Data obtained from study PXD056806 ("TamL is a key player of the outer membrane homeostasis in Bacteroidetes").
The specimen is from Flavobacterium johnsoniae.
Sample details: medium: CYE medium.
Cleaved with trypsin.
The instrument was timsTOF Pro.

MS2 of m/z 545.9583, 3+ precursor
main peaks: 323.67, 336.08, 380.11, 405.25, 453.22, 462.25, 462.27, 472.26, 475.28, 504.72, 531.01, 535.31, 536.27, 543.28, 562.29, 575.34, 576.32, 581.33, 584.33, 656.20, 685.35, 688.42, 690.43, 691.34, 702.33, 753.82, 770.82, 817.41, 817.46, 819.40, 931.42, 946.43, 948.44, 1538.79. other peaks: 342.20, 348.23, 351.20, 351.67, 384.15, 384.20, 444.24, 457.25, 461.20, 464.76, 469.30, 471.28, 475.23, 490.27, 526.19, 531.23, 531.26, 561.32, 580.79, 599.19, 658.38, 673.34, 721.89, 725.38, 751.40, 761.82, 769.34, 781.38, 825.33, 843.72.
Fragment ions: 462.25 is y4; 575.34 is y5; 688.42 is y6; 817.46 is y7; 405.25 is b3; 576.32 is b5; 691.34 is b6; 819.40 is b7; 948.44 is b8; 531.26 is b9 2+; 444.24 is y4-H2O; 464.76 is y8-NH3 2+; 673.34 is b6-H2O; 931.42 is b8-NH3; 342.20 is internal-LID
Proposed sequence: KLYNGDQELIDISK
Chance of being right: 99%
Formula: C72H118N18O25 | Calculated monoisotopic mass: 1634.8516 Da | Precursor mass error: +0.9 ppm | Matched intensity: 51% | Neutral mass: 1634.853 Da | Order not fixed by the main ion series: K1-Y3, N4-G5, D11-K14